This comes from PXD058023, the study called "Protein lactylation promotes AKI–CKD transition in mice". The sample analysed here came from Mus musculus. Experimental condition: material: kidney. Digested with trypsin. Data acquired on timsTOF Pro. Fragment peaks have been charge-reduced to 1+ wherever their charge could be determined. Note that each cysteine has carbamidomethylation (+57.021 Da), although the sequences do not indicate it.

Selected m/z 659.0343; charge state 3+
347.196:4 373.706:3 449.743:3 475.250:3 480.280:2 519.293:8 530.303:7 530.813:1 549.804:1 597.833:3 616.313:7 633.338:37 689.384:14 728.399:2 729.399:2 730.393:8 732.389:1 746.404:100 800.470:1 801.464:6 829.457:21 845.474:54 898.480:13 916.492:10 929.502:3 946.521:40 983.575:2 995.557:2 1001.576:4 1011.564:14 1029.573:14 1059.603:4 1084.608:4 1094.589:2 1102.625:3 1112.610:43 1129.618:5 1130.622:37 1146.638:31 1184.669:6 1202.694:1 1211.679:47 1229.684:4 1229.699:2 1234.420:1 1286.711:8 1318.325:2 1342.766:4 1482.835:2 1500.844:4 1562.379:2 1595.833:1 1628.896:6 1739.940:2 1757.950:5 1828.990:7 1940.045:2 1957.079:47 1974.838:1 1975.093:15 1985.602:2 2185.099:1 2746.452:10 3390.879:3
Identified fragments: 746.40: y6, 845.47: y7, 1211.68: b11-H2O, 1112.61: b10-H2O, 946.52: y8, 633.34: b5, 1130.62: b10, 1146.64: y10, 829.46: b7, 1975.09: precursor, 689.38: y5, 1029.57: b9, 1011.56: b9-H2O, 898.48: b8-H2O, 916.49: b8, 1286.71: b12, 730.39: b6, 519.29: b4, 530.30: y9(2+), 1828.99: b16, 616.31: b5-NH3, 1628.90: b14, 801.46: a7, 1757.95: b15, 1129.62: y10-NH3, 1059.60: y9, 1229.68: b11, 347.20: y3, 1342.77: y12, 1500.84: b13, 1001.58: a9, 1102.63: a10, 449.74: b8-H2O(2+), 475.25: y4, 373.71: y6(2+), 929.50: y8-NH3, 1482.84: b13-H2O, 728.40: y6-H2O, 1739.94: b15-H2O
Top candidate: KYNINPVSLTVGK(hib)QEAK
Reliability: good
Molecular formula: C88H147N23O28
Calculated mass: 1974.0786 Da
Matched intensity: 86%
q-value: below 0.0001
Source protein: Alpha-aminoadipic semialdehyde synthase, mitochondrial (Aass, Q99K67)
Protein positions: 523-539
Protein's organism: Mus musculus
Neutral mass: 1974.081 Da
Order not fixed by the main ion series: K1-I4